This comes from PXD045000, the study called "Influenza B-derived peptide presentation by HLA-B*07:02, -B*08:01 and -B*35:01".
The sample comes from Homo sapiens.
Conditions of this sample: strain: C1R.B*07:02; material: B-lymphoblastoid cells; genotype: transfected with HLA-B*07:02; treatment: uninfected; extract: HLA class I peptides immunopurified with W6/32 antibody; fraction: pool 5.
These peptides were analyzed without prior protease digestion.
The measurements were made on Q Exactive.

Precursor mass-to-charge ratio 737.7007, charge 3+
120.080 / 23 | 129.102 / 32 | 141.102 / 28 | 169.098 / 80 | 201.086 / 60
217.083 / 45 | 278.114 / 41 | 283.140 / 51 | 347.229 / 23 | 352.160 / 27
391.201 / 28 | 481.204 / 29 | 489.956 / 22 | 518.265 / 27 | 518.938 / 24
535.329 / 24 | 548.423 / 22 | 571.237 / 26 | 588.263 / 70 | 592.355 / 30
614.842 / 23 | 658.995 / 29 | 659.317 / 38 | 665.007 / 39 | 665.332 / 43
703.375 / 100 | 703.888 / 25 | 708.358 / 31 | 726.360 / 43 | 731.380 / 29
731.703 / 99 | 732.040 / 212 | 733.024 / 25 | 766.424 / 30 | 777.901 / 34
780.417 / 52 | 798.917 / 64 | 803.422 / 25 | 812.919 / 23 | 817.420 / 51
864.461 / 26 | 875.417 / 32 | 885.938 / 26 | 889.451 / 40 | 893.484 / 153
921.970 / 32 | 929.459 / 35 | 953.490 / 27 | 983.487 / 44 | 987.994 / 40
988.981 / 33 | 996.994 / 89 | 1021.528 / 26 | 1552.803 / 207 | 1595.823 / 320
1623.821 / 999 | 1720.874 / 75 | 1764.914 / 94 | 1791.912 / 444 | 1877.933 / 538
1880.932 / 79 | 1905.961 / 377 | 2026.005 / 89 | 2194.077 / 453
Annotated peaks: 588.263 y(6)+, 535.329 b(5)+, 893.484 b(9)+, 703.375 b(13)++, 1552.803 b(14)+, 1623.821 b(15)+, 1720.874 b(16)+, 1791.912 b(17)+, 1905.961 b(18)+, 953.490 b(18)++, 996.994 b(19)++, 201.086 y(2)-H2O+, 571.237 y(6)-NH3+, 803.422 b(15)-H2O++, 987.994 b(19)-H2O++, 1595.823 a(15)+, 731.703 parent-H2O+++, 141.102 internal PA-CO, 169.098 internal PA, 217.083 internal SE, 283.140 internal PAN, 732.040 parent-H2O+++ isotope
Call: RPAPLVSGDLRENM(+15.99)APANSEA
Posterior probability: 90%
Not ruled out: none
Modified residues: oxidation on M14; Formula: C91H151N29O33S; Precursor error: +2.4 ppm; Explained intensity: 59%; Protein's organism: Homo sapiens